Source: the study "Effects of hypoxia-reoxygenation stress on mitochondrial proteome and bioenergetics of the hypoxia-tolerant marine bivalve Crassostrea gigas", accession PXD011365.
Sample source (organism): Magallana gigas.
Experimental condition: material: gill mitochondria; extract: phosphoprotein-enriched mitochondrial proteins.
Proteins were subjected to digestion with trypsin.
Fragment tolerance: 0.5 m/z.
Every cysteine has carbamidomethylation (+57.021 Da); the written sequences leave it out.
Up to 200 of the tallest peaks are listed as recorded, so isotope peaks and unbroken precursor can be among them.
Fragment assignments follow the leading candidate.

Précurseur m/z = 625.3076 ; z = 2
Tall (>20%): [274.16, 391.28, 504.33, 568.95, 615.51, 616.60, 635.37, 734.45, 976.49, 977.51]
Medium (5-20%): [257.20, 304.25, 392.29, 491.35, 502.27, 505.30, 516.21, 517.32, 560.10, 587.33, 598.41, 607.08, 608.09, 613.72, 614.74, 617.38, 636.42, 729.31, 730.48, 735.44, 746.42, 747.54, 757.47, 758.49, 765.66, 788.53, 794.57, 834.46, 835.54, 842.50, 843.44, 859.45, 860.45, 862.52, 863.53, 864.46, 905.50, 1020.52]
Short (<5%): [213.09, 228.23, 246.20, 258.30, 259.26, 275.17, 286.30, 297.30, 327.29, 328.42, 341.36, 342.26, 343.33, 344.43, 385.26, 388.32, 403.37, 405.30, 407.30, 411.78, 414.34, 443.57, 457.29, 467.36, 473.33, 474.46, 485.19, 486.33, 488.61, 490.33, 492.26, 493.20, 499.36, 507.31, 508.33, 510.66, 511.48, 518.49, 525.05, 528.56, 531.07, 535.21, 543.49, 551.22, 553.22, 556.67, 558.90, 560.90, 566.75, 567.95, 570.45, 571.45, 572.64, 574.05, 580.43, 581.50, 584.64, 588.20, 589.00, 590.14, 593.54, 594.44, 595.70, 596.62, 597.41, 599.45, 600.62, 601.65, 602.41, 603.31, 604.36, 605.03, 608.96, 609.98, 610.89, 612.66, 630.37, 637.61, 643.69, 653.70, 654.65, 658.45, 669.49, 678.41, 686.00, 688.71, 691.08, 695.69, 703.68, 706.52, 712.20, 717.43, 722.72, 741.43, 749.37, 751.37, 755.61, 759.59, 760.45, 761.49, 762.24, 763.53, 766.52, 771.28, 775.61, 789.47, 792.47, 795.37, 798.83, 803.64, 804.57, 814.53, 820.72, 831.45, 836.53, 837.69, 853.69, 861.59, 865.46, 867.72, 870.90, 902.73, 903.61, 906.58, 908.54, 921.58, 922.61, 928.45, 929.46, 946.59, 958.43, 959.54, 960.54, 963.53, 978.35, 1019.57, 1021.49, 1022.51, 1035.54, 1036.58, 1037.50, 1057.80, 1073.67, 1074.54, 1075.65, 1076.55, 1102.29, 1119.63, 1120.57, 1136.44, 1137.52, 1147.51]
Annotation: 304.25 y2, 391.28 y3, 504.33 y4, 635.37 y5, 734.45 y6, 862.52 y7, 976.49 y8, 568.95 y9++, 274.16 b2, 516.21 b4, 615.51 b5, 746.42 b6, 859.45 b7, 946.59 b8, 486.33 y4-H2O, 717.43 y6-NH3, 959.54 y8-NH3, 598.41 b5-NH3, 729.31 b6-NH3, 842.50 b7-NH3, 929.46 b8-NH3, 616.60 parent-H2O++, 392.29 y3 isotope, 505.30 y4 isotope, 517.32 b4 isotope, 599.45 b5-NH3 isotope, 636.42 y5 isotope, 730.48 b6-NH3 isotope, 735.44 y6 isotope, 747.54 b6 isotope, 843.44 b7-NH3 isotope, 860.45 b7 isotope, 863.53 y7 isotope, 977.51 y8 isotope
Likeliest peptide: ICNQVMLSER, probability 99%
Mods: only the fixed ones
Error: +4.1 ppm
Share of listed intensity explained: 57%
Backbone bonds with an ion: 8 of 9
Order not shown by the fragments: E9-R10